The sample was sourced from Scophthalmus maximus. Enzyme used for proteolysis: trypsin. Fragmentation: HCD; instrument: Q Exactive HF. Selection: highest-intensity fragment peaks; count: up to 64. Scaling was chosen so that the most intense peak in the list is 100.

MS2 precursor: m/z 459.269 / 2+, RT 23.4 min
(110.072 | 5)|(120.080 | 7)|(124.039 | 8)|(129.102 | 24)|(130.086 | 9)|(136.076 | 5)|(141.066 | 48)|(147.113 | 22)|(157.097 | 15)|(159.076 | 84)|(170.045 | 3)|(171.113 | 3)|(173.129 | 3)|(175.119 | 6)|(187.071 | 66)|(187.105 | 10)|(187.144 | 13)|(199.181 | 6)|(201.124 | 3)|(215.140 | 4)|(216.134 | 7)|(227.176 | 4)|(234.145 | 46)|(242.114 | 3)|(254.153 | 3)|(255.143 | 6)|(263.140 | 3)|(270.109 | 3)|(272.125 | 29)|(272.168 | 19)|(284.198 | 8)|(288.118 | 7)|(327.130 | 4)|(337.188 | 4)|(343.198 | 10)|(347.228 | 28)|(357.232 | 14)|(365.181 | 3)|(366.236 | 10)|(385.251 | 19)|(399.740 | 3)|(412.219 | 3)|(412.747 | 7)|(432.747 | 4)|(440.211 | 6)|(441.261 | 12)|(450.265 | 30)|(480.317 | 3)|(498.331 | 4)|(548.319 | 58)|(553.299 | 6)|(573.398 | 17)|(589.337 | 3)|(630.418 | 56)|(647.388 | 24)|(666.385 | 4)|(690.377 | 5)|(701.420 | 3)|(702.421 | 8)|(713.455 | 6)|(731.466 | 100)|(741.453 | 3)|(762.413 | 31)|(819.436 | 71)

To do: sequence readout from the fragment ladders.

Neutral mass 916.523 Da (precursor m/z 459.269, 2+).

The y series goes from the C-terminus, and its starting value is water plus a proton (19.018):
y1 147.113: +128.095 = K
y2 234.145: +87.032 = S
y3 347.228: +113.083 = L/I
y5 573.398: +226.170 = maybe L/I + L/I
y6 630.418: +57.020 = G
y7 731.466: +101.048 = T
Whole peptide (MH+) minus the last y ion: 186.06 = a gap, perhaps W, or A + D, or E + G

b series read N-terminus first; origin at a proton (1.007):
b? 187.071: +186.064 = a gap, perhaps W, or A + D, or E + G
b? 288.118: +101.047 = T

These steps get as far as <gap 186.064>TG<gap 226.170>LSK, leaving the gaps open. Any L could be I.

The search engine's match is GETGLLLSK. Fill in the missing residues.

- GE: calculated 186.064, observed 186.064
- LL: calculated 226.168, observed 226.170
Peptide mass: 916.523 Da (calculated).

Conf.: 99%
What each peak is:
m/z 129.102: y1-H2O
m/z 130.086: y1-NH3
m/z 147.113: y1
m/z 159.076: a2
m/z 171.113: int. GL
m/z 173.129: int. LS-CO
m/z 187.071: b2
m/z 199.181: int. LL-CO
m/z 201.124: int. LS
m/z 216.134: y2-H2O
m/z 227.176: int. LL
m/z 234.145: y2
m/z 270.109: b3-H2O
m/z 284.198: int. GLL
m/z 288.118: b3
m/z 327.130: b4-H2O
m/z 347.228: y3
m/z 357.232: y7-H2O++
m/z 366.236: y7++
m/z 440.211: b5-H2O
m/z 450.265: prec-H2O++
m/z 553.299: b6-H2O
m/z 573.398: y5
m/z 630.418: y6
m/z 666.385: b7-H2O
m/z 713.455: y7-H2O
m/z 731.466: y7
Likely interfering peptide: VGDVYIPR, 2+, precursor 459.75. Ions: b2 157.097, y1 175.119, b3 272.125, y4 548.319, y5 647.388, y6 762.413, y7 819.436